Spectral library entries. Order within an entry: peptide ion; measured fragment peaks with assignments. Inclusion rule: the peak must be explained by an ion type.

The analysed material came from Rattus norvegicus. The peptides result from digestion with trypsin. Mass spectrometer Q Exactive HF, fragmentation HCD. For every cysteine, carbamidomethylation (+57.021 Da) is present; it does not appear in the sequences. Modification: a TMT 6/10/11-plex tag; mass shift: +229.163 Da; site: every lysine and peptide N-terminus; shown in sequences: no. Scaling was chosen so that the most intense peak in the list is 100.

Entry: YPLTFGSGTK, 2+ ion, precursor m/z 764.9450
120.081 6 imm F
136.076 9 imm Y
230.171 100 tag ion
365.239 20 a1
376.276 45 y1
393.234 52 b1
534.347 4 y3
568.826 6 y9 2+
603.370 5 b3
621.380 4 y4
678.399 11 y5
686.409 7 b4-H2O
704.418 6 b4
755.930 5 precursor-H2O 2+
825.468 9 y6
908.498 7 b6
926.522 9 y7
1136.657 41 y9
Match confidence: 0.99

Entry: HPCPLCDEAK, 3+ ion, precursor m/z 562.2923
102.055 6 imm E
110.072 33 imm H
133.043 26 imm C(cam)
230.171 65 tag ion
312.661 73 b3 2+
339.235 11 a1
361.187 16 b4 2+
367.229 91 b1
376.276 94 y1
417.731 14 b5 2+
447.314 100 y2
473.752 14 y6-H2O 2+
482.756 33 y6 2+
486.203 12 int. PLCD
531.284 12 y7 2+
555.255 9 b7 2+
558.347 13 y3-H2O
576.356 41 y3
596.319 16 a3
624.313 64 b3
691.384 58 y4
834.452 15 b5
851.415 73 y5
964.502 15 y6
1061.552 12 y7
Match confidence: 0.99

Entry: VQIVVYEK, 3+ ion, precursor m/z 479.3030
101.072 4 imm Q
102.055 10 imm E
136.076 57 imm Y
230.171 52 tag ion
329.239 7 b1
376.276 100 y1
457.298 54 b2
487.309 7 y2-H2O
505.319 40 y2
542.388 12 a3
570.382 72 b3
668.381 42 y3
767.449 20 y4
Match confidence: 0.99

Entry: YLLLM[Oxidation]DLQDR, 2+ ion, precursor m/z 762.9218
101.071 2 imm Q
104.053 1 imm M
112.087 2 imm R-NH3
136.076 5 imm Y
158.092 2 y1-NH3
175.119 21 y1
230.171 23 tag ion
273.119 1 y2-NH3
365.239 6 a1
393.234 11 b1
506.320 8 b2
531.289 20 y4
591.405 2 a3
619.407 9 b3
646.320 1 y5
729.357 3 y6-CH4SO
730.921 100 precursor-CH4SO 2+
732.494 6 b4
753.912 2 precursor-H2O 2+
815.531 1 b5-CH4SO
906.441 1 y7
930.552 11 b6-CH4SO
955.520 3 y8-CH4SO
994.549 4 b6
1019.525 2 y8
1043.638 2 b7-CH4SO
1132.605 1 y9
1286.721 3 b9-CH4SO
Match confidence: 0.99

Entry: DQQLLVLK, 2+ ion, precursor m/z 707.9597
101.071 6 imm Q
230.171 100 tag ion
345.198 33 b1
376.276 99 y1
445.262 6 a2
473.253 8 b2
489.360 21 y2
573.314 4 a3
588.433 11 y3
701.518 9 y4
714.398 13 b4
814.593 6 y5
827.485 18 b5
926.557 14 b6
Match confidence: 0.99

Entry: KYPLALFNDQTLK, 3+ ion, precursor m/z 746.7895
101.071 6 imm Q
120.081 29 imm F
136.076 21 imm Y
230.171 54 tag ion
245.182 15 y2 2+
294.219 7 b1 2+
350.733 5 y4-H2O 2+
375.749 16 b2 2+
376.277 86 y1
480.819 42 b4 2+
489.361 41 y2
516.337 100 b5 2+
572.880 84 b6 2+
587.426 23 b1
590.408 45 y3
646.415 36 b7 2+
700.449 6 y4-H2O
701.443 16 y4-NH3
703.435 25 b8 2+
718.471 34 y4
740.778 19 precursor-H2O 3+
741.115 49 precursor-NH3 3+
750.492 25 b2
760.949 44 b9 2+
816.469 5 y5-NH3
824.983 14 b10 2+
833.496 25 y5
866.487 6 b11-H2O 2+
875.505 9 b11 2+
930.510 6 y6-NH3
947.538 37 y6
960.640 8 b4
1031.675 19 b5
1094.612 25 y7
1144.757 11 b6
1207.680 8 y8
1278.748 7 y9
Match confidence: 0.99